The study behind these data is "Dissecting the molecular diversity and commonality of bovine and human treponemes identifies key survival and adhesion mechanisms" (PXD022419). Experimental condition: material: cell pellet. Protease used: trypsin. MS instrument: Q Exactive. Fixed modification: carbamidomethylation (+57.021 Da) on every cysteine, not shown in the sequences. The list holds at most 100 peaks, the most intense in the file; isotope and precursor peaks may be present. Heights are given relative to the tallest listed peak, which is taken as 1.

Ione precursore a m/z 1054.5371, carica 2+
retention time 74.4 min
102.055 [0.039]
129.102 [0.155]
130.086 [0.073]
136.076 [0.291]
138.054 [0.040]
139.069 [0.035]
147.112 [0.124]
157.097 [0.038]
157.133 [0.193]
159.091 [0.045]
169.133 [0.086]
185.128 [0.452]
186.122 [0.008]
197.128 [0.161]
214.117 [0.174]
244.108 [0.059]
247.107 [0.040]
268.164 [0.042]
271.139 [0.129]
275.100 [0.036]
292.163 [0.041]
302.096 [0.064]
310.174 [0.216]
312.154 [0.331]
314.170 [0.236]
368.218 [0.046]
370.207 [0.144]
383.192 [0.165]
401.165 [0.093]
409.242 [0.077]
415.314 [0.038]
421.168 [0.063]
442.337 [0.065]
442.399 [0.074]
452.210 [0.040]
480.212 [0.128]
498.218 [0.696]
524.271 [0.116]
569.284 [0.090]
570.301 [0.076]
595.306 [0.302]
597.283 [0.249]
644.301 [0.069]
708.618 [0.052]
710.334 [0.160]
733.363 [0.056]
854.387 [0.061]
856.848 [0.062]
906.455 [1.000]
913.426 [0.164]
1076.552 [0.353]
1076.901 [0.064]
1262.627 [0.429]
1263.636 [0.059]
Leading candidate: LAEYGVNVWGLPVDADVYK
How sure: 0.99
Mods: none; Formula: C99H146N22O29; Theoretical neutral mass: 2107.0626 Da; Share of listed intensity explained: 85%; Cleavages seen: 11 of 18; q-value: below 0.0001; From protein: Alcohol dehydrogenase iron-type/glycerol dehydrogenase GldA domain-containing protein (HMPREF9195_02382, A0AA87TDX6); Protein positions: 305-323; Observed mass: 2107.060 Da; Order not fixed by the main ion series: L1-A2, Y4-V8, G10-L11, P12-V13
Ions assigned: 102.055 imm(E) | 129.102 y1-H2O | 130.086 y1-NH3 | 136.076 imm(Y) | 147.112 y1 | 157.097 int. GV | 157.133 a2 | 159.091 imm(W) | 169.133 int. PV-CO | 185.128 b2 | 186.122 int. VN-CO | 197.128 int. PV | 214.117 int. VN | 244.108 int. WG | 268.164 int. GLP | 271.139 int. GVN | 292.163 y2-H2O | 302.096 int. DAD | 310.174 y2 | 312.154 int. PVD | 314.170 b3 | 370.207 int. GVNV | 383.192 int. PVDA | 401.165 int. VDAD | 409.242 y3 | 421.168 int. AEYG | 498.218 int. PVDAD | 524.271 y4 | 595.306 y5 | 597.283 int. PVDADV | 710.334 y6 | 906.455 y8 | 1076.552 y10 | 1262.627 y11 | 1263.636 y11 iso1